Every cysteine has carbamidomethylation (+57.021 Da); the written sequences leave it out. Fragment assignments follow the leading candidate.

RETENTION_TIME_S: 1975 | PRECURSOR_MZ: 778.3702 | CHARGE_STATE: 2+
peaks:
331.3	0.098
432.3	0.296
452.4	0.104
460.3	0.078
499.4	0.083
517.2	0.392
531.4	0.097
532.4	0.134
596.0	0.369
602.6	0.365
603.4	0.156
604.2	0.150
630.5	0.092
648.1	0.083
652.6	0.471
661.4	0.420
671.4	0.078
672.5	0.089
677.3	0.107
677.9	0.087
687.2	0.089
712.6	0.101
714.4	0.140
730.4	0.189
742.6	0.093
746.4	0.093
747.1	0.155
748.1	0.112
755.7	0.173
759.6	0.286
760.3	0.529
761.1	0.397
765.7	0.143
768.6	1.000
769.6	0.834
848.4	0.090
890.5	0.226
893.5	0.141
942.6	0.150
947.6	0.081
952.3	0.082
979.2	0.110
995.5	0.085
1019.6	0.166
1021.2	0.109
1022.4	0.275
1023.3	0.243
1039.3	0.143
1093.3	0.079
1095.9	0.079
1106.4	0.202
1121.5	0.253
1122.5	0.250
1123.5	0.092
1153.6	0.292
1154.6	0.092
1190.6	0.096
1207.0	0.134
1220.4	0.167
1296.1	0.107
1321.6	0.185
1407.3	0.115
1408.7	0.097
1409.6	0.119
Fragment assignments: 331.3 y3+, 460.3 y4+, 517.2 y5+, 630.5 y6+, 890.5 y8+, 1019.6 y9+, 1106.4 y10+, 1220.4 y11+, 1321.6 y12+, 661.4 y12++, 1039.3 b9+, 1409.6 b13+, 648.1 b6-H2O+, 1022.4 b9-NH3+
First choice: AYTNSEEMIGEALK
Match confidence: 99%
Lower-ranked matches: none in contention
Mods: none; Share of listed intensity explained: 21%; Bond coverage: 10 of 13; Observed mass: 1554.726 Da; Order not fixed by the main ion series: A1-Y2, E7-M8, A12-L13

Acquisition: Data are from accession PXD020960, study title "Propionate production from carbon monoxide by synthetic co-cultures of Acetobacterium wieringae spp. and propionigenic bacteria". Species in the dataset: Acetobacterium wieringae and Anaerotignum neopropionicum DSM 3847. The study asks how a synthetic co-culture of the carboxydotrophic acetogen Acetobacterium wieringae strain JM and the propionigenic Anaerotignum neopropionicum converts carbon monoxide into propionate. Co-cultures grown on CO with acetate were sampled for proteomics at the acetogenic phase (day 4) and at later propionigenic phases (days 11 and 15); gel lanes were cut into slices and measured separately. Conditions of this sample: strain: Acetobacterium wieringae strain JM + Anaerotignum neopropionicum DSM 3847; material: cell pellet; treatment: carbon monoxide with 20 mM acetate; medium: basal medium with 1 mM formate, 0.1 g/L yeast extract, 20 mM acetate, CO/N2/CO2 (50:30:20) headspace; time: day 15; extract: SDS lysate, in-gel trypsin digest; fraction: gel slice 2. Proteolysis was carried out with trypsin. Tandem mass spectra were obtained on LTQ Orbitrap by means of CID fragmentation. Fragments were measured at unit resolution, so match them within 0.5 m/z.